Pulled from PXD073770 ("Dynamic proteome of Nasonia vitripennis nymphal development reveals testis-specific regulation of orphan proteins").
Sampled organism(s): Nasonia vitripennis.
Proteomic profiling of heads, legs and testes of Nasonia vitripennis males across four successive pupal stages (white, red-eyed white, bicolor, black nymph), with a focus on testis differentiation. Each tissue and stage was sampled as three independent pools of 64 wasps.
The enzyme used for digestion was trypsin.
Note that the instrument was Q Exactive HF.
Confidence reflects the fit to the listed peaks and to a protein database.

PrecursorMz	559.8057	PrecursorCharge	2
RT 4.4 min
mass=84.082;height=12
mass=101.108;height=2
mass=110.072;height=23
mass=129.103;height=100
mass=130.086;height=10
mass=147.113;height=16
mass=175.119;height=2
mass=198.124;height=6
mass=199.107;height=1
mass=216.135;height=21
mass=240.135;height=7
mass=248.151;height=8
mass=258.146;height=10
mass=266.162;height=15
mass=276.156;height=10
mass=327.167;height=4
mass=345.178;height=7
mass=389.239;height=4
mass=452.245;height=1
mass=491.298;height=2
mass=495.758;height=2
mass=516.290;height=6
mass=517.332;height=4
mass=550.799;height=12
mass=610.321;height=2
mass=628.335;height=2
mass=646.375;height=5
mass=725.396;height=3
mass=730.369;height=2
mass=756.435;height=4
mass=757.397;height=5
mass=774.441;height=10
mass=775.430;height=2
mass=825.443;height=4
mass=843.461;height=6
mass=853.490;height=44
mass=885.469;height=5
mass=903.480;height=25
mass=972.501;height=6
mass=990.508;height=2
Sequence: SKEQEKIEK
Certainty: very strong, 99%
Intensity explained: 71%; From protein: Eukaryotic translation initiation factor 3 subunit C (A0A7M7QF20); Residues: 623-631; Organism: Nasonia vitripennis
Fragment ions: 84.082 [imm. K-NH3] | 101.108 [imm. K] | 129.103 [y1-H2O] | 130.086 [y1-NH3] | 147.113 [y1] | 198.124 [b2-H2O] | 199.107 [b2-NH3] | 216.135 [b2] | 258.146 [y2-H2O] | 276.156 [y2] | 327.167 [b3-H2O] | 345.178 [b3] | 389.239 [y3] | 452.245 [y7++] | 516.290 [y8++] | 517.332 [y4] | 550.799 [p-H2O++] | 646.375 [y5] | 730.369 [b6] | 756.435 [y6-H2O] | 774.441 [y6] | 825.443 [b7-H2O] | 843.461 [b7] | 885.469 [y7-H2O] | 903.480 [y7] | 972.501 [b8]